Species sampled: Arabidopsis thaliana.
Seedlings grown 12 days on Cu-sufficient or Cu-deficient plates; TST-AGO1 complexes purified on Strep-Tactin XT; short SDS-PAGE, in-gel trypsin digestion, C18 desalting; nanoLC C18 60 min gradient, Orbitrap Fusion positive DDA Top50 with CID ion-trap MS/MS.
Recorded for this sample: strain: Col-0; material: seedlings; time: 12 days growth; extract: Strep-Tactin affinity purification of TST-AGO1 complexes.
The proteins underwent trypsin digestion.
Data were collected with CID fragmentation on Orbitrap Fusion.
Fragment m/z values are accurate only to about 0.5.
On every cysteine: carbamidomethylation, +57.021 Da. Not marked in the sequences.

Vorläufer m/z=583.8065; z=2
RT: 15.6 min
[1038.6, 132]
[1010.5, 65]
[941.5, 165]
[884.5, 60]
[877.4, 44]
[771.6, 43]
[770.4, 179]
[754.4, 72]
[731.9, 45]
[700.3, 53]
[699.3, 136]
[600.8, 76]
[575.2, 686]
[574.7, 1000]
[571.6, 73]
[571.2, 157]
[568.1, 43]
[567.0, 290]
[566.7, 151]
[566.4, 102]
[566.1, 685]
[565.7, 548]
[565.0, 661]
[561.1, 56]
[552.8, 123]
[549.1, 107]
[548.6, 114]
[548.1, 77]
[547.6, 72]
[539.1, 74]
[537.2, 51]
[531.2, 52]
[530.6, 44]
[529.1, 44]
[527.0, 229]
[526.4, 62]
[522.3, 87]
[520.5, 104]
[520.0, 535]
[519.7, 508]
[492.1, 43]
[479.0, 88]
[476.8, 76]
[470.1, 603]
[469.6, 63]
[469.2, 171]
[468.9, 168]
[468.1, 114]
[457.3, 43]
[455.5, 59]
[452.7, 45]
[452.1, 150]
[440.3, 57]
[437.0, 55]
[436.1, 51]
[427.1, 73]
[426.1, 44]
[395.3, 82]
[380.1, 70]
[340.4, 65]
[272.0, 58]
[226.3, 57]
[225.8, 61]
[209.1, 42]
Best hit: KPGNAQGGGQPR
Confidence: 99%
PTMs: none | Elemental formula: C47H79N19O16 | Precursor error: +2.8 ppm | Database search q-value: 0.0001 | Observed mass: 1165.598 Da
Fragment assignments: y_2 (272.0) | y_4 (457.3) | y_6 (571.2) | y_7 (699.3) | y_8 (770.4) | y_9 (884.5) | y_10 (941.5) | y_11 (1038.6) | y_11²⁺ (520.0) | b_2 (226.3) | b_5 (468.1) | b_2-NH3 (209.1) | b_4-NH3 (380.1) | b_10-H2O (877.4) | prec-H2O²⁺ (574.7) | y_7 13C (700.3) | y_8 13C (771.6)